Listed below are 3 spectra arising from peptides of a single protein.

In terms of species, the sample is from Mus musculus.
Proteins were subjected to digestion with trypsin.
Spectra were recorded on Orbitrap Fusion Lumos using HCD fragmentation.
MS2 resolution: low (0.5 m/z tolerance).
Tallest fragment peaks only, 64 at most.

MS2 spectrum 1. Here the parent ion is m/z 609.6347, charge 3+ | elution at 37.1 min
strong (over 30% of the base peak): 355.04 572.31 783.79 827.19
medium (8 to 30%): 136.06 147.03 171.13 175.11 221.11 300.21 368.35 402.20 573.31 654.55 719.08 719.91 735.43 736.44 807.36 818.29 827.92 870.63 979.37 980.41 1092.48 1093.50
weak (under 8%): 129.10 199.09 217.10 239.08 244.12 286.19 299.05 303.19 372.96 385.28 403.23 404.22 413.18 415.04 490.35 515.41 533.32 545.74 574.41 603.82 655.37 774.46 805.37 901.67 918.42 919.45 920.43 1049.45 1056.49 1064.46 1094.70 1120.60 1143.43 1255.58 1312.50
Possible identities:
1) SSSEESRSEIYGLVQR (0.99)
Assignments:
mz,ion
827.19,y14++ or b15++
572.31,y5
783.79,y13++
735.43,y6
719.08,y12++
136.06,imm Y
175.11,y1 or b2
147.03,a2
654.55,y11++
979.37,b9
368.35,y6++
573.31,y5 iso1
736.44,y6 iso1
402.20,y3
1092.48,b10
870.63,y15++
1093.50,b10 iso1
515.41,y4
244.12,b3-H2O
603.82,prec-H2O+++
490.35,b9++
303.19,y2
385.28,y3-NH3
774.46,y13-H2O++
286.19,y2-NH3
1064.46,y9
1312.50,b12
1255.58,b11

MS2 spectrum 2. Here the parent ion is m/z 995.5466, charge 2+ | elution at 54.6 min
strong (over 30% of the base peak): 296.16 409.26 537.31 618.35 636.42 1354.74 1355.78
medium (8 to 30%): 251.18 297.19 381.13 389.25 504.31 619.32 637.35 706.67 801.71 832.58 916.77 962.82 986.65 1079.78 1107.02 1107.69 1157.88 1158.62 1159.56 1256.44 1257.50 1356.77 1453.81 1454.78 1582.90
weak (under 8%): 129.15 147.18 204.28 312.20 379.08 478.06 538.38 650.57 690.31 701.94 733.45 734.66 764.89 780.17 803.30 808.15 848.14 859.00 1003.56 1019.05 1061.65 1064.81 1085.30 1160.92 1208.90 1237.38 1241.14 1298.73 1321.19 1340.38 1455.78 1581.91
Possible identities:
1) SAHLKVPVPEEISVDLEK (0.99)
Assignments:
mz,ion
1354.74,y12
636.42,b6
1355.78,y12 iso1
296.16,b3
537.31,b5
409.26,b4
618.35,b6-H2O
986.65,prec-H2O++
916.77,y16++
637.35,b6 iso1
1158.62,y10
1453.81,y13
1257.50,y11
801.71,b15++
389.25,y3
832.58,b8
1159.56,y10 iso1
381.13,a4
504.31,y4
129.15,y1-H2O
538.38,b5 iso1
733.45,b7
1061.65,y9
848.14,y15++
1581.91,y14
690.31,y6
147.18,y1

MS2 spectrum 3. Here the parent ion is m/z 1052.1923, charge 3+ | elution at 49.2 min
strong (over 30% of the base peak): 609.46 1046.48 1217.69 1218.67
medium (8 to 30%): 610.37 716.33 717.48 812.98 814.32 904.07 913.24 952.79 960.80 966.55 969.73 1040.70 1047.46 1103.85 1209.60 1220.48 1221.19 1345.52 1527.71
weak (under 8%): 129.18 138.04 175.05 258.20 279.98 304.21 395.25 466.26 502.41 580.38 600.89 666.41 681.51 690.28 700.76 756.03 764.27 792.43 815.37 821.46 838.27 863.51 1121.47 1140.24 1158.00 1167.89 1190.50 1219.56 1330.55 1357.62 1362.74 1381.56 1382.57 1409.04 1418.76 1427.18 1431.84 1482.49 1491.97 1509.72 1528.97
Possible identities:
1) EQHANGALKEGDGGYPVTIPGPHLPVSEER (0.99)
Assignments:
mz,ion
1217.69,y11
1218.67,y11 iso1
716.33,y6
969.73,b19++
913.24,b18++
904.07,b18-H2O++
717.48,y6 iso1
1220.48,b24++
966.55,y8
952.79,y18++
1345.52,y26++
1103.85,y21++
812.98,b16++
1527.71,b15
304.21,y2
1167.89,y22++
821.46,b8
175.05,y1
690.28,b7-H2O
466.26,b4
395.25,b3
580.38,b5
1431.84,y13
1509.72,b15-H2O
258.20,b2

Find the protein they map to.
Rho guanine nucleotide exchange factor 12 (Arhgef12, Q8R4H2).